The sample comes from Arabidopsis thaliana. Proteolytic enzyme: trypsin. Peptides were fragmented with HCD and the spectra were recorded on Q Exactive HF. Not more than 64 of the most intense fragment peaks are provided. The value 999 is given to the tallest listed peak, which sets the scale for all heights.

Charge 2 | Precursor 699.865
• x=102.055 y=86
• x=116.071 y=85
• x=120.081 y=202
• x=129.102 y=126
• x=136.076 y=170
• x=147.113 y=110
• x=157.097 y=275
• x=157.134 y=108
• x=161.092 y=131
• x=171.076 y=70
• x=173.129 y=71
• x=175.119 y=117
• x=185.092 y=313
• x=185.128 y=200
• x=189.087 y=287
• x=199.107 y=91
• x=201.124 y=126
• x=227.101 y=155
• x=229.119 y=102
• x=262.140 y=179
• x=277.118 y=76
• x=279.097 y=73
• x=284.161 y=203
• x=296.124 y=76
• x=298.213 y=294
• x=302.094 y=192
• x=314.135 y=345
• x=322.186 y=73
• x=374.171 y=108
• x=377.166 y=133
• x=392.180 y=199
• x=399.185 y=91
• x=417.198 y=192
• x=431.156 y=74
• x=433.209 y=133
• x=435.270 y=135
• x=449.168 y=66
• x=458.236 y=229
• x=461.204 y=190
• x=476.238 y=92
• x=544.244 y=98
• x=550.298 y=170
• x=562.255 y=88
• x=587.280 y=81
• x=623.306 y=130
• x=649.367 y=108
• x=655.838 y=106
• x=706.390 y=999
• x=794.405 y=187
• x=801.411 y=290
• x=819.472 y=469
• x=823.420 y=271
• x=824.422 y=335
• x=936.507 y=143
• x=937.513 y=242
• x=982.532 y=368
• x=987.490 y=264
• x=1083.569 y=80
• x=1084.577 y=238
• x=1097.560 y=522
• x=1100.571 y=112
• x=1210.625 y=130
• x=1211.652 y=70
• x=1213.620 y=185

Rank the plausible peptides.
{"STIDYLGVDIFR": "99%"}

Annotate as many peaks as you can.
{"y6": 706.390, "y9": 1097.560, "y7": 819.472, "y8": 982.532, "b2": 189.087, "b3-H2O": 284.161, "immonium F": 120.081, "int IDY": 392.180, "b4": 417.198, "y4": 550.298, "immonium Y": 136.076, "y3": 435.270, "a2": 161.092, "y1": 175.119, "y5": 649.367, "b4-H2O": 399.185, "b5-H2O": 562.255, "y2": 322.186, "b2-H2O": 171.076}
Probably mixed in: AILLWTLEPGER/2 at m/z 699.39, with b2 185.128, b3 298.213, y4 458.236, y5 587.280, y7 801.411, y8 987.490, y9 1100.571